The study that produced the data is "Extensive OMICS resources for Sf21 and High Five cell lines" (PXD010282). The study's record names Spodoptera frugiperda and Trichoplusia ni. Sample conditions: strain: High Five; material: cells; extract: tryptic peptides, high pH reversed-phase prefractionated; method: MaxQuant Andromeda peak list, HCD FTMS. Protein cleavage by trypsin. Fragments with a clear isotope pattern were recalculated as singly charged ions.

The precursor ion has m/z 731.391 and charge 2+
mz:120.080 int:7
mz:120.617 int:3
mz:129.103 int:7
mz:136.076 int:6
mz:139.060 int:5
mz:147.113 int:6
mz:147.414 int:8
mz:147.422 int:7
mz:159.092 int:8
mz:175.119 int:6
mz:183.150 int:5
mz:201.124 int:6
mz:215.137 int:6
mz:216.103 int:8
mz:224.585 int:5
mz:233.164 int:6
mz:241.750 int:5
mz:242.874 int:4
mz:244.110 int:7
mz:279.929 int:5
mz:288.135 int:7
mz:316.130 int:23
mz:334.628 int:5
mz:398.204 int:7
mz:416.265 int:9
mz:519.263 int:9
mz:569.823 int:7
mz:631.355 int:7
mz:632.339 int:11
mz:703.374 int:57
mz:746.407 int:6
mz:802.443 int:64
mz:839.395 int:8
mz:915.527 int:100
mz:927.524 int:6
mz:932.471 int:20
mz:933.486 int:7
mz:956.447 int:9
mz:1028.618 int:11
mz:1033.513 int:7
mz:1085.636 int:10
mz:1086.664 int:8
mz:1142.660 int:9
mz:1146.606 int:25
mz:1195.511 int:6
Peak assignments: 175.12 = y1 +R, 416.27 = y4 +VAA, 632.34 = y6 +TD, 703.37 = y7 +A, 802.44 = y8 +V, 915.53 = y9 +L, 1028.62 = y10 +I, 1085.64 = y11 +G, 1142.66 = y12 +G
Proposed peptide: MSTGGILVATDVAAR (0.99)
Molecular formula: C61H108N18O21S; Theoretical neutral mass: 1460.7657 Da; Bond coverage: 9 of 14; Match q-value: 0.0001; Precursor neutral mass: 1460.767 Da; Stretches of unproven order: M1-T3, T10-D11, V12-A14